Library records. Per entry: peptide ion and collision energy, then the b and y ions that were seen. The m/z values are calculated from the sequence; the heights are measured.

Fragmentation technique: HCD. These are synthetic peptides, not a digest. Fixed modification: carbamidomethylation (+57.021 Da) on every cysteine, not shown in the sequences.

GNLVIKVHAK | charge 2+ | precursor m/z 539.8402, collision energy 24
* 147.1128; 14 = y1
* 172.0717; 38 = b2
* 218.1499; 23 = y2
* 285.1557; 83 = b3
* 348.2318; 1 = y6^2
* 355.2088; 15 = y3
* 384.2242; 40 = b4
* 397.7660; 21 = y7^2
* 431.2689; 6 = b8^2
* 454.2773; 18 = y4
* 454.3080; 43 = y8^2
* 466.7874; 17 = b9^2
* 497.3082; 12 = b5
* 511.3295; 7 = y9^2
* 582.3722; 41 = y5
* 625.4032; 2 = b6
* 695.4563; 100 = y6
* 724.4716; 10 = b7
* 794.5247; 52 = y7
* 861.5305; 14 = b8
* 907.6088; 9 = y8
* 932.5676; 11 = b9

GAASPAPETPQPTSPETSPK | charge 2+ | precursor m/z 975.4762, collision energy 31
* 129.0659; 4 = b2
* 200.1030; 12 = b3
* 244.1656; 16 = y2
* 287.1350; 18 = b4
* 331.1976; 5 = y3
* 384.1878; 10 = b5
* 432.2453; 5 = y4
* 455.2249; 23 = b6
* 584.7958; 9 = y11^2
* 635.3197; 6 = y12^2
* 658.3406; 31 = y6
* 745.3727; 11 = y7
* 748.3674; 66 = y14^2
* 782.3679; 10 = b9
* 783.8859; 10 = y15^2
* 832.4123; 45 = y16^2
* 875.9283; 14 = y17^2
* 943.4731; 61 = y9
* 1168.5845; 100 = y11
* 1269.6321; 20 = y12
* 1398.6747; 9 = y13
* 1495.7275; 71 = y14
* 1566.7646; 6 = y15
* 1663.8174; 16 = y16

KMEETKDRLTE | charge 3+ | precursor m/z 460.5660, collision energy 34
* 148.0604; 43 = y1
* 249.1081; 15 = y2
* 260.1427; 3 = b2
* 362.1922; 1 = y3
* 381.2112; 11 = y6^2
* 389.1853; 3 = b3
* 431.7351; 44 = y7^2
* 496.2564; 13 = y8^2
* 509.7529; 4 = b8^2
* 518.2279; 6 = b4
* 518.2933; 14 = y4
* 560.7776; 32 = y9^2
* 566.2950; 2 = b9^2
* 616.8188; 5 = b10^2
* 619.2756; 3 = b5
* 626.2979; 100 = y10^2
* 633.3203; 65 = y5
* 761.4152; 14 = y6
* 862.4629; 12 = y7
* 991.5055; 9 = y8
* 1120.5481; 3 = y9

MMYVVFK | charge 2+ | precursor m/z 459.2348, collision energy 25
* 147.1128; 5 = y1
* 263.0883; 21 = b2
* 294.1812; 18 = y2
* 328.1943; 2 = y5^2
* 393.2496; 14 = y3
* 393.7146; 2 = y6^2
* 426.1516; 4 = b3
* 492.3181; 13 = y4
* 525.2200; 2 = b4
* 624.2884; 1 = b5
* 655.3813; 100 = y5
* 786.4219; 65 = y6

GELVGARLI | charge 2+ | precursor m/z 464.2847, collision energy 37
* 132.1019; 3 = y1
* 187.0713; 44 = b2
* 245.1860; 3 = y2
* 300.1554; 14 = b3
* 401.2871; 3 = y3
* 472.3242; 6 = y4
* 529.3456; 100 = y5
* 628.4141; 60 = y6
* 741.4981; 18 = y7

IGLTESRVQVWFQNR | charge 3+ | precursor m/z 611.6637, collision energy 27
* 171.1128; 9 = b2
* 175.1190; 1 = y1
* 282.6481; 1 = y4^2
* 284.1969; 4 = b3
* 289.1619; 1 = y2
* 375.6877; 1 = y5^2
* 379.2138; 1 = b7^2
* 385.2445; 1 = b4
* 417.2205; 2 = y3
* 425.2219; 1 = y6^2
* 428.7480; 1 = b8^2
* 489.2512; 1 = y7^2
* 492.7773; 3 = b9^2
* 514.2871; 1 = b5
* 542.3115; 1 = b10^2
* 564.2889; 7 = y4
* 616.8360; 2 = y9^2
* 635.3511; 1 = b11^2
* 660.3520; 17 = y10^2
* 708.8853; 1 = b12^2
* 724.8733; 28 = y11^2
* 750.3682; 9 = y5
* 757.4203; 1 = b7
* 775.3972; 79 = y12^2
* 831.9391; 28 = y13^2
* 849.4366; 4 = y6
* 856.4887; 1 = b8
* 860.4499; 100 = y14^2
* 977.4952; 1 = y7
* 984.5472; 1 = b9
* 1076.5636; 1 = y8
* 1083.6157; 3 = b10
* 1269.6949; 1 = b11

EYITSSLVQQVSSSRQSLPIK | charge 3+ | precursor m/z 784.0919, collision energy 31
* 147.1128; 30 = y1
* 260.1969; 8 = y2
* 293.1132; 70 = b2
* 357.2496; 71 = y3
* 406.1973; 10 = b3
* 470.3337; 5 = y4
* 507.2449; 5 = b4
* 508.2984; 5 = y9^2
* 551.8144; 6 = y10^2
* 601.3486; 8 = y11^2
* 665.3779; 13 = y12^2
* 729.4072; 35 = y13^2
* 778.9414; 48 = y14^2
* 835.4834; 28 = y15^2
* 878.9995; 43 = y16^2
* 922.5154; 68 = y17^2
* 973.0393; 100 = y18^2
* 997.5131; 6 = b18^2
* 1015.5895; 9 = y9
* 1029.5813; 33 = y19^2
* 1102.6215; 31 = y10
* 1201.6899; 21 = y11
* 1329.7485; 16 = y12
* 1457.8070; 21 = y13

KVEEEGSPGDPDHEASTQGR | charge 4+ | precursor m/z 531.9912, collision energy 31
* 175.1190; 1 = y1
* 228.1707; 2 = b2
* 232.1404; 2 = y2
* 308.1529; 3 = b5^2
* 336.6636; 2 = b6^2
* 357.2133; 2 = b3
* 360.1990; 3 = y3
* 366.5038; 2 = y10^3
* 380.1796; 3 = b7^2
* 443.2123; 11 = y8^2
* 456.2043; 94 = y13^3
* 461.2467; 4 = y4
* 485.2149; 2 = y14^3
* 486.2558; 7 = b4
* 500.7258; 2 = y9^2
* 548.2787; 9 = y5
* 549.2521; 50 = y10^2
* 606.7656; 10 = y11^2
* 615.2985; 6 = b5
* 619.3158; 15 = y6
* 635.2764; 38 = y12^2
* 666.2875; 1 = y19^3
* 672.3199; 27 = b6
* 683.8027; 100 = y13^2
* 727.3187; 2 = y14^2
* 748.3584; 9 = y7
* 755.8295; 2 = y15^2
* 759.3519; 23 = b7
* 885.4173; 4 = y8
* 1000.4443; 1 = y9
* 1028.4531; 1 = b10
* 1097.4971; 3 = y10

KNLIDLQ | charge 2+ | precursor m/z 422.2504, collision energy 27
* 147.0764; 21 = y1
* 235.1603; 1 = b4^2
* 260.1605; 3 = y2
* 292.6738; 4 = b5^2
* 356.2292; 9 = b3
* 375.1874; 1 = y3
* 469.3133; 17 = b4
* 488.2715; 1 = y4
* 584.3402; 100 = b5
* 697.4243; 94 = b6

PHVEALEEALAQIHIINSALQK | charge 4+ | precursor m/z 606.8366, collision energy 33
* 147.1128; 17 = y1
* 235.1190; 25 = b2
* 275.1714; 15 = y2
* 334.1874; 10 = b3
* 388.2554; 7 = y3
* 388.7005; 10 = b7^2
* 453.2218; 15 = b8^2
* 463.2299; 13 = b4
* 512.3009; 24 = y9^2
* 534.2671; 82 = b5
* 568.8430; 15 = y10^2
* 632.8723; 13 = y11^2
* 647.3511; 63 = b6
* 660.3675; 18 = y6
* 668.3908; 100 = y12^2
* 724.9328; 62 = y13^2
* 760.4514; 56 = y14^2
* 773.4516; 27 = y7
* 776.3937; 38 = b7
* 824.9727; 33 = y15^2
* 826.4437; 7 = b15^2
* 886.5356; 20 = y8
* 889.4940; 9 = y16^2
* 905.4363; 31 = b8
* 976.4734; 27 = b9
* 1023.5945; 37 = y9
* 1136.6786; 8 = y10

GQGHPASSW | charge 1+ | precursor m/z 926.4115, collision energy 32
* 186.0873; 6 = b2
* 205.0972; 13 = y1
* 380.1677; 100 = b4
* 450.1983; 5 = y4
* 477.2205; 8 = b5
* 547.2511; 81 = y5
* 548.2576; 26 = b6
* 635.2896; 23 = b7
* 684.3100; 6 = y6
* 722.3217; 15 = b8
* 741.3315; 10 = y7

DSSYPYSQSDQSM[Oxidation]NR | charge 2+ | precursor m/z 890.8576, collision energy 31
* 175.1190; 4 = y1
* 203.0663; 7 = b2
* 289.1619; 6 = y2
* 290.0983; 20 = b3
* 436.1973; 3 = y3
* 453.1616; 2 = b4
* 491.2064; 1 = y8^2
* 523.2293; 13 = y4
* 534.7224; 2 = y9^2
* 550.2144; 4 = b5
* 616.2540; 3 = y10^2
* 651.2879; 21 = y5
* 664.7804; 100 = y11^2
* 713.2777; 1 = b6
* 746.3121; 17 = y12^2
* 766.3148; 11 = y6
* 853.3469; 37 = y7
* 928.3683; 1 = b8
* 981.4055; 21 = y8
* 1068.4375; 59 = y9
* 1231.5007; 22 = y10
* 1328.5536; 98 = y11
* 1491.6169; 1 = y12

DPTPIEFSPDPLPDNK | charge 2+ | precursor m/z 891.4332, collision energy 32
* 147.1128; 2 = y1
* 213.0870; 27 = b2
* 261.1557; 24 = y2
* 314.1347; 32 = b3
* 376.1827; 4 = y3
* 411.1874; 5 = b4
* 448.2296; 1 = y8^2
* 473.2354; 100 = y4
* 491.7456; 1 = y9^2
* 524.2715; 6 = b5
* 586.3195; 3 = y5
* 653.3141; 7 = b6
* 683.3723; 71 = y6
* 686.3432; 1 = y12^2
* 734.8696; 13 = y13^2
* 785.3934; 2 = y14^2
* 798.3992; 3 = y7
* 800.3825; 5 = b7
* 833.9198; 1 = y15^2
* 887.4146; 6 = b8
* 895.4520; 32 = y8
* 982.4840; 23 = y9
* 984.4673; 1 = b9
* 1099.4943; 3 = b10
* 1129.5524; 18 = y10
* 1196.5470; 1 = b11
* 1258.5950; 22 = y11
* 1309.6311; 2 = b12
* 1371.6791; 5 = y12
* 1468.7318; 26 = y13
* 1569.7795; 2 = y14

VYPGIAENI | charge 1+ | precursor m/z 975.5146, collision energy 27
* 246.1448; 3 = y2
* 263.1390; 3 = b2
* 360.1918; 1 = b3
* 375.1874; 1 = y3
* 417.2133; 3 = b4
* 446.2245; 2 = y4
* 530.2973; 6 = b5
* 559.3086; 1 = y5
* 601.3344; 6 = b6
* 713.3828; 100 = y7
* 730.3770; 5 = b7
* 844.4199; 2 = b8
* 876.4462; 4 = y8